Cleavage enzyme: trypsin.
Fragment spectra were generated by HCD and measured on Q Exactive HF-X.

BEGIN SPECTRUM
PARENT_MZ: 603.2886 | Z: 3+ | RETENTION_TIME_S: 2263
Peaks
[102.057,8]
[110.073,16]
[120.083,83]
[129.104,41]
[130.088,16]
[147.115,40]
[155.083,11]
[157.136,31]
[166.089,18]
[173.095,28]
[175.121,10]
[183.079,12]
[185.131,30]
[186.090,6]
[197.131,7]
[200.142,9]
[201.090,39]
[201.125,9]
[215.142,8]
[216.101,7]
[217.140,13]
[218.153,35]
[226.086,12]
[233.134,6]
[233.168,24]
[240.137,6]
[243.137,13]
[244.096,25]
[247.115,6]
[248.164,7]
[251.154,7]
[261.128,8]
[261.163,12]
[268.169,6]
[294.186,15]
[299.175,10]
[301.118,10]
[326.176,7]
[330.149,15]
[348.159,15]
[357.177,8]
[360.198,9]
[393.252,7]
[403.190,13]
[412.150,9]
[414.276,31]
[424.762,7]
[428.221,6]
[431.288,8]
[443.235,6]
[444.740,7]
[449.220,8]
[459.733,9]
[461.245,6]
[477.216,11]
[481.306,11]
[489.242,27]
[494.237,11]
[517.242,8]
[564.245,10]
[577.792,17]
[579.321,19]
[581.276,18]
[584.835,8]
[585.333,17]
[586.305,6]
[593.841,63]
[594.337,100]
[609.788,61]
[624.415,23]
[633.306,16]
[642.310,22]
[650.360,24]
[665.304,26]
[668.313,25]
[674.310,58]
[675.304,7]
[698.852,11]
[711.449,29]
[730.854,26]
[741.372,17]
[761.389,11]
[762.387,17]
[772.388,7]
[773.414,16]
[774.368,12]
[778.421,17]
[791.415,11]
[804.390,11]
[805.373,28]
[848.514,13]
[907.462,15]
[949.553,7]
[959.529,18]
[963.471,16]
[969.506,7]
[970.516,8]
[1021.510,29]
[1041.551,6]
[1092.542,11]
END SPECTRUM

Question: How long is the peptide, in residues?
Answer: Number of residues: 16.

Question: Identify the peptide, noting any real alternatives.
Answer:
1) EAFLEGQDIHSSTAM(ox)R (secure, 99%)

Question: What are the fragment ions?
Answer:
| m/z | ion |
|---|---|
| 102.057 | a1 |
| 110.073 | Imm-H |
| 120.083 | Imm-F |
| 173.095 | a2 |
| 175.121 | y1 |
| 183.079 | b2-H2O |
| 201.090 | b2 |
| 301.118 | internal GQD |
| 330.149 | b3-H2O |
| 348.159 | b3 |
| 403.190 | y7++ |
| 443.235 | b4-H2O |
| 459.733 | y8++ |
| 461.245 | b4 |
| 477.216 | y4-NH3 |
| 517.242 | y9++ |
| 577.792 | y11-CH4SO++ |
| 581.276 | y5 |
| 609.788 | y11++ |
| 642.310 | y12-CH4SO++ |
| 665.304 | y12-H2O++ |
| 668.313 | y6 |
| 674.310 | y12++ |
| 698.852 | y13-CH4SO++ |
| 730.854 | y13++ |
| 741.372 | y7-CH4SO |
| 772.388 | y14-CH4SO++ |
| 804.390 | y14++ |
| 805.373 | y7 |
Further peaks fit a co-eluting peptide: LANEQAGEVFK (2+, m/z 603.32): y1 147.115, b2 185.131, y2 294.186, b3 299.175, y3 393.252, b4 428.221, y5 579.321, y6 650.360, y7 778.421, y8 907.462, y9 1021.510, y10 1092.542